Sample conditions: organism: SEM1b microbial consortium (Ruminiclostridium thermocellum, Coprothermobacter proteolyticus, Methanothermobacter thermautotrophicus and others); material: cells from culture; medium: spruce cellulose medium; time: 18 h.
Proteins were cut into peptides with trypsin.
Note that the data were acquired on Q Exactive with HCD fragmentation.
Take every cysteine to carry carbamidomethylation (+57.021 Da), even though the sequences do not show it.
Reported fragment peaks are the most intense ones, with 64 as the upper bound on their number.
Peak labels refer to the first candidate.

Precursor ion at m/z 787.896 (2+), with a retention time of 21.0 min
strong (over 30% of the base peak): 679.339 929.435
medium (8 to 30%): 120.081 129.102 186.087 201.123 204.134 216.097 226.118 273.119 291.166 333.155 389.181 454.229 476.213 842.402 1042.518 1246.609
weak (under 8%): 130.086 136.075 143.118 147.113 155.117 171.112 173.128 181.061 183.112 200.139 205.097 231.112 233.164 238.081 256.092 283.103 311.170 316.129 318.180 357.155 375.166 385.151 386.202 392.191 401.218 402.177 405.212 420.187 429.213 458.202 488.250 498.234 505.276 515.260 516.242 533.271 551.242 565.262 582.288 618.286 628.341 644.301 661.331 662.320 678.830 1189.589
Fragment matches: 147.113 y1 +K | 204.134 y2 +G | 291.166 y3 +S | 454.229 y4 +Y | 582.288 y5 +Q | 679.339 y6 +P | 842.402 y7 +Y | 929.435 y8 +S | 1042.518 y9 +I | 1189.589 y10 +F | 1246.609 y11 +G | 201.123 b2 +LS | 386.202 b4 +QG | 533.271 b5 +F | 129.102 y1-H2O | 130.086 y1-NH3 | 565.262 y5-NH3 | 661.331 y6-H2O | 678.830 y12-H2O²⁺ | 183.112 b2-H2O | 311.170 b3-H2O | 515.260 b5-H2O | 516.242 b5-NH3 | 628.341 b6-H2O | 173.128 a2 | 505.276 a5 | 186.087 int(QG) | 205.097 int(GF) | 216.097 int(SQ) | 226.118 int(PQ) | 273.119 int(SQG) | 318.180 int(GFI) | 333.155 int(QGF) | 389.181 int(YPQ) | 405.212 int(GFIS) | 420.187 int(SQGF) | 476.213 int(SYPQ) | 120.081 F immonium | 136.075 Y immonium
Ranked matches: {"LSQGFISYPQYSGK": "99%"}
PTMs: none
Molecular formula: C73H107N17O22
Calculated monoisotopic mass: 1573.7777 Da
Intensity explained: 83%
From protein: Arginine--tRNA ligase (argS, B5Y8A2)
Position in protein: 93-106
Residues whose order the peaks leave open: L1-S2